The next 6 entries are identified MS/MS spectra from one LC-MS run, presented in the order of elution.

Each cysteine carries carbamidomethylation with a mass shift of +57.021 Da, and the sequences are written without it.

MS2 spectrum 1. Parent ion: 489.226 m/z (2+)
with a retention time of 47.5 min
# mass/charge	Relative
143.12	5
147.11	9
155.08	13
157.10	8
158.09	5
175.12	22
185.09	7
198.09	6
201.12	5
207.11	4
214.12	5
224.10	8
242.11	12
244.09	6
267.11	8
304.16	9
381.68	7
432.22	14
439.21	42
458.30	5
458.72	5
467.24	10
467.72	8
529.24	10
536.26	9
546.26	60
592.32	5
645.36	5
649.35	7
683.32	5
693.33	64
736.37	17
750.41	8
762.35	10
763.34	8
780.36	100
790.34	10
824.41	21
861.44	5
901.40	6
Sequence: [Carbamyl]-GPSFNQER, probability 99%
Backbone bonds with an ion: 7 of 7
Assignments: internal PS-28 157.10, y1-17 158.09, y1 175.12, internal PS 185.09, b2 198.09, b3-18 267.11, y2 304.16, y6-18(2+) 381.68, y3 432.22, y7(2+) 439.21, y4-17 529.24, y4 546.26, y5 693.33, y6-18 762.35, y6-17 763.34, y6 780.36

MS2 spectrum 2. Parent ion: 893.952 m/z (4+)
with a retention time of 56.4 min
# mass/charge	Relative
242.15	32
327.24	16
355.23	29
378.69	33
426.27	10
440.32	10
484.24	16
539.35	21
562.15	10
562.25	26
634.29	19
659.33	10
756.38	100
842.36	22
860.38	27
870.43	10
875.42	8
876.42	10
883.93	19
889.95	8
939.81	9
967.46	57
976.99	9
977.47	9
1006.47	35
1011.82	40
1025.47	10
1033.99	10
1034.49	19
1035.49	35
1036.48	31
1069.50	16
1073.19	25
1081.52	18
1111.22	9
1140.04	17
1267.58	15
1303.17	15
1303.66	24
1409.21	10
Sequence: AGLLLAPGHQGPQRPVKDEPQDGENPNPPNWSR picked at isotope +1, probability 90%
Backbone bonds with an ion: 10 of 32
Assignments: b3 242.15, a4 327.24, b4 355.23, y6(2+) 378.69, y8(2+) 484.24, b6 539.35, y11(2+) 634.29, y5 659.33, y6 756.38, y15-17(2+) 860.38, y7 870.43, y8 967.46, y27(3+) 1011.82, y28(3+) 1035.49, y29(3+) 1073.19, y9 1081.52, y11 1267.58, b25(2+) 1303.17

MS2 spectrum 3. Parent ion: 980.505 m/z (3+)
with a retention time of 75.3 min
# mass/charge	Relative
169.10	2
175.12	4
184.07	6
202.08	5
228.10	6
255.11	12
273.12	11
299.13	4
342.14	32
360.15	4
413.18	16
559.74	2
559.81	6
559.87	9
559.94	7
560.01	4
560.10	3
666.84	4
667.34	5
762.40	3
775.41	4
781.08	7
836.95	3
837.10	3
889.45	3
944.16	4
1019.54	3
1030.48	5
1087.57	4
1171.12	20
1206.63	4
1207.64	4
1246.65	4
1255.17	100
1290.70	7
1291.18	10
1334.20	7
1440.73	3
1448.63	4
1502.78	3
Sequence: [Carbamyl]-ASASAPAPASATEILLTPAREEQPPQHR, probability 90%
Backbone bonds with an ion: 8 of 27
Assignments: internal AP 169.10, y1 175.12, b2-18 184.07, b2 202.08, b3-18 255.11, b3 273.12, b4-18 342.14, b4 360.15, b5-18 413.18, y6 762.40, y21(2+) 1171.12, y22(2+) 1206.63, y23-17(2+) 1246.65, y23(2+) 1255.17, y25(2+) 1334.20

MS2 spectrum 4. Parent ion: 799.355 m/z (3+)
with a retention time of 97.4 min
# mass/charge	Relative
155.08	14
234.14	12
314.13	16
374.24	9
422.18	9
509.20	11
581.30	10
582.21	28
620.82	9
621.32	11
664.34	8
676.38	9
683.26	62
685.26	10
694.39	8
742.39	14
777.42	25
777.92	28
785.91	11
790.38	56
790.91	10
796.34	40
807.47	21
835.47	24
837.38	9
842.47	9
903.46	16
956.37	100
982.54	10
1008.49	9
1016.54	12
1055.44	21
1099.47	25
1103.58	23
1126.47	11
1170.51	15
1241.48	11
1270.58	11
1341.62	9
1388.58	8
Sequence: [Carbamyl]-KPESFFTQFDAVCLTCCSR, probability 90%
Backbone bonds with an ion: 8 of 18
Assignments: internal PES 314.13, y3 422.18, y4 582.21, y5 683.26, y6 796.34, y7 956.37, b8 1008.49, y8 1055.44, y9 1126.47, b10 1270.58, b11 1341.62, y11 1388.58

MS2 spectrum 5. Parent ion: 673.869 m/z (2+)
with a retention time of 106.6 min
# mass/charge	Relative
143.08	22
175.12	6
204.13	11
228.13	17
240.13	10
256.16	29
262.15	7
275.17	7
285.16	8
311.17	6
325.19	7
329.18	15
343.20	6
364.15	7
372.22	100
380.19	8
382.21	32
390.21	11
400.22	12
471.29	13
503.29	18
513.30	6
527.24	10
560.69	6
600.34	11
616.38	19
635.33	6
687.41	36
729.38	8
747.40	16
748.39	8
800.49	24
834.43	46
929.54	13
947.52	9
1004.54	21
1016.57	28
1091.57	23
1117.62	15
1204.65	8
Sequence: [Carbamyl]-VLSGISFEVPAGK, probability 99%
Backbone bonds with an ion: 11 of 12
Assignments: b1 143.08, y2 204.13, b2 256.16, y3 275.17, b3-18 325.19, b3 343.20, internal SFE 364.15, y4 372.22, b4-18 382.21, b4 400.22, y5 471.29, b5 513.30, b6 600.34, b7 747.40, y8 834.43, y9 947.52, y10 1004.54, y11 1091.57, y12 1204.65

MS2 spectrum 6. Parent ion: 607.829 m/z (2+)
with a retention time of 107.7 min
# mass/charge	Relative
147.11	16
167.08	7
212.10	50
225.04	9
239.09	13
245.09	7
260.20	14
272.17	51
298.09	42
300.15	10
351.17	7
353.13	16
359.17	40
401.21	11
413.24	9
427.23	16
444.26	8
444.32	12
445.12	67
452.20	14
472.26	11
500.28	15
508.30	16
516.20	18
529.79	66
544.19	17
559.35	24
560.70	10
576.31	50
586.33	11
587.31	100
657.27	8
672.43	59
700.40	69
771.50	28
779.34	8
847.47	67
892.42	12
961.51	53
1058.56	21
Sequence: [Carbamyl]-LPNFLSVEPR, probability 99%
Backbone bonds with an ion: 8 of 9
Assignments: internal PN 212.10, y2 272.17, b3-17 351.17, internal PNF 359.17, y3 401.21, y8-18(2+) 472.26, y4 500.28, y9(2+) 529.79, y5 587.31, y6 700.40, y7 847.47, y8 961.51, y9 1058.56

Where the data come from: Taxon: Homo sapiens. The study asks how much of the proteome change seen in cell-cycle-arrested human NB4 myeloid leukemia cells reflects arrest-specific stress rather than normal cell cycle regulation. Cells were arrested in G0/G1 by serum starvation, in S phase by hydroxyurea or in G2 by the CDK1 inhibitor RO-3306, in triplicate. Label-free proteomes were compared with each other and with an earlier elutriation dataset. The sample: strain: NB4; material: cells; medium: RPMI-1640; method: label-free nanoLC-MS/MS, Q Exactive, Top10 HCD. Digestion enzyme: trypsin. Spectra were acquired by HCD fragmentation.